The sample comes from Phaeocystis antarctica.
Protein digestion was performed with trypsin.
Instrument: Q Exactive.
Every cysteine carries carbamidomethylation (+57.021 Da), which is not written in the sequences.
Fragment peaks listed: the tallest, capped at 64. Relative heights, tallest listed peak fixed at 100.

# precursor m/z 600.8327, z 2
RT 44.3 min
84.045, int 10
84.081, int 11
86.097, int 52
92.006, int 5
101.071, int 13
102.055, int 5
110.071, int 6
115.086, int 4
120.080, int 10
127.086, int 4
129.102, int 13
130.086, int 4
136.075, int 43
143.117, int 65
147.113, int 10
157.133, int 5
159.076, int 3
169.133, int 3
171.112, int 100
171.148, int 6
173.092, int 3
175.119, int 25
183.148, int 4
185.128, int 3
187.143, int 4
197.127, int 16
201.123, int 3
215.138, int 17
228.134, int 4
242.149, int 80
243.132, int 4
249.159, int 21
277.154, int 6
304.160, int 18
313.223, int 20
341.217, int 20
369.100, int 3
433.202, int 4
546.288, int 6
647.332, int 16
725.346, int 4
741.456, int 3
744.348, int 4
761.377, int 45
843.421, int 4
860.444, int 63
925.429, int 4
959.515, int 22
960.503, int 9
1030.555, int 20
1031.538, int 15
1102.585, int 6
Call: VAAVVNTLEER
Reliability: 99%
Modified residues: none; Elemental formula: C51H89N15O18; Monoisotopic mass: 1199.6510 Da; Precursor error: -0.1 ppm; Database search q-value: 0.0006; From protein: ATP synthase subunit alpha (atpA, G9FIC2); Position in protein: 206-216; Organism: Phaeocystis antarctica; Observed mass: 1199.651 Da; Cleavage: one end was not made by the enzyme; Stretches of unproven order: V1-A2
Fragment matches:
84.045 E-H2O immonium
86.097 L/I immonium
102.055 E immonium
143.117 a2
171.112 b2
175.119 y1
187.143 internal TL-CO
197.127 internal TL-H2O
215.138 internal TL
242.149 b3
243.132 internal LE
304.160 y2
313.223 a4
341.217 b4
433.202 y3
546.288 y4
647.332 y5
744.348 y6-NH3
761.377 y6
843.421 y7-NH3
860.444 y7
959.515 y8
1030.555 y9